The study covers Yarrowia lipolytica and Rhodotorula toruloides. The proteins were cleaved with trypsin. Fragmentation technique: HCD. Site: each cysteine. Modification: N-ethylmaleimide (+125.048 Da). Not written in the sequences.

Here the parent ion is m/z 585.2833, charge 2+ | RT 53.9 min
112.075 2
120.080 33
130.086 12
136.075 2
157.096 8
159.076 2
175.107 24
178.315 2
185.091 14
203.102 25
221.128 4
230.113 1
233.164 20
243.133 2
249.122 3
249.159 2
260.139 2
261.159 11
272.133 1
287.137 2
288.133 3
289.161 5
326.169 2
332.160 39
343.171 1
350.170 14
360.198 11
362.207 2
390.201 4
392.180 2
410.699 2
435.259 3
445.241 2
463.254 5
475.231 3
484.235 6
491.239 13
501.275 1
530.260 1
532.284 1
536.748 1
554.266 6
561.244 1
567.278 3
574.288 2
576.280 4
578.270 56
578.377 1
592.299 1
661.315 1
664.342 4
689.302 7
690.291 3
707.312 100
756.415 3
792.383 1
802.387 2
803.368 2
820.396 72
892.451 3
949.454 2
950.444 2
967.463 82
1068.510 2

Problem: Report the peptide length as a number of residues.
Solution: It contains 10 residues.

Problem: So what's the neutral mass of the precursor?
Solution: Subtract 1.00728 from the m/z and multiply the result by 2: 1168.552 Da.

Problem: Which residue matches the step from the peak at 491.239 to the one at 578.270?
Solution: Difference 87.031, in line with serine (S) (residue mass 87.032).

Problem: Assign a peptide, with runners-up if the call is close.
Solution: TTFLESMANR
Estimated confidence: 0.99

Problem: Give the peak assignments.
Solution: y2 +NR 289.161, y3 +A 360.198, y4 +M 491.239, y5 +S 578.270, y6 +E 707.312, y7 +L 820.396, y7++ 410.699, y8 +F 967.463, y8++ 484.235, y9 +T 1068.510, b2 +TT 203.102, b3 +F 350.170, b4 +L 463.254, b5 +E 592.299, y2-NH3 272.133, y3-NH3 343.171, y5-NH3 561.244, y6-H2O 689.302, y6-NH3 690.291, y7-H2O 802.387, y7-NH3 803.368, y8-H2O 949.454, y8-NH3 950.444, y8-H2O++ 475.231, b2-H2O 185.091, b3-H2O 332.160, b4-H2O 445.241, b5-H2O 574.288, b6-H2O 661.315, a2 175.107, a4 435.259, precursor-H2O++ 576.280, internal-TF-CO 221.128, internal-FL-CO 233.164, internal-LE 243.133, internal-TF 249.122, internal-FL 261.159, internal-TFL 362.207, internal-FLE 390.201, immonium F 120.080

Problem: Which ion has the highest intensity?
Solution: The peak at m/z 707.312 is y6: the last 6 residues (ESMANR), charge 1+.

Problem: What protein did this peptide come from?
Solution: RHTO0S02e05600g1_1 (RHTO0S_02e05600g, A0A061AHT5, Rhodotorula toruloides), residues 119 to 128 (other genes whose proteins hold it: 3).